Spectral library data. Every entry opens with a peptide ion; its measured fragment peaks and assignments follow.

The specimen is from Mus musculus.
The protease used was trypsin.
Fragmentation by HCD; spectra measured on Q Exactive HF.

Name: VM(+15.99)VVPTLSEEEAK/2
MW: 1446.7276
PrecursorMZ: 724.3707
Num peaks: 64
101.071 3
110.072 7
111.494 4
120.081 5
129.102 10 y(1)-18
130.087 5 y(1)-17
136.076 14
147.113 12 y(1)
155.118 4
159.092 5
166.086 26
169.097 3
173.129 12
183.113 5 b(2)-64
201.123 5 y(2)-17
213.087 4
218.150 4 y(2)
219.115 5 a(2)
230.085 9
244.092 10
247.111 73 b(2)
282.181 5 b(3)-64
301.152 3
301.331 13
311.172 3
318.185 3 a(3)
320.161 3
346.179 79 b(3)
374.177 4
417.252 16 a(4)
442.707 3
445.247 11 b(4)
574.274 3
602.797 3
609.315 5
657.312 5 PTLSEE internal
666.833 4
692.299 6
694.349 4
702.368 3
715.350 5
715.836 3
752.390 5
759.867 4
776.410 3
786.350 18
805.392 4 y(7)
806.395 5
837.422 3
837.918 4
848.792 3
857.386 3
889.456 9
906.446 4 y(8)
919.450 5
954.445 3
955.447 5
957.443 3
985.482 6 y(9)-18
1000.501 3
1003.492 100 y(9)
1017.516 5
1102.555 14 y(10)
1201.631 19 y(11)
Posterior probability: 0.99

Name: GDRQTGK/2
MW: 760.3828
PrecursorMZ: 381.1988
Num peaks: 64
101.071 6 immonium Q
101.108 5 immonium K
104.053 7
110.071 10
112.087 6 immonium R-17
115.087 5
120.081 18
127.050 8
129.102 100 y(1)-18
130.086 54 y(1)-17
147.113 51 y(1)
157.134 23
159.091 5
173.129 17
180.102 8
186.124 15 y(2)-18
187.108 8 y(2)-17
204.135 29 y(2)
217.614 6
217.653 10
218.157 6
218.181 13
218.204 6
244.169 11
257.123 6
272.172 6
276.630 6
295.174 28 y(5)^2+
301.339 6
305.181 9 y(3)
329.156 23 b(3)
341.687 5
352.687 5 y(6)^2+
359.239 6
363.682 6
372.185 10
372.687 15 parent-17^2+
416.297 8
424.574 7
424.908 7
429.219 7 a(4)
457.212 12 b(4)
466.268 6
487.334 8
514.242 8
521.789 6
530.257 16
530.800 8
540.253 8 b(5)-18
558.262 18 b(5)
562.297 8
571.255 14
572.310 8 y(5)-17
585.833 6
587.290 21 a(6)
594.838 8
597.273 6 b(6)-18
598.265 7
599.830 11
602.362 6
615.284 56 b(6)
632.312 9
633.296 38
636.357 8
Posterior probability: 0.99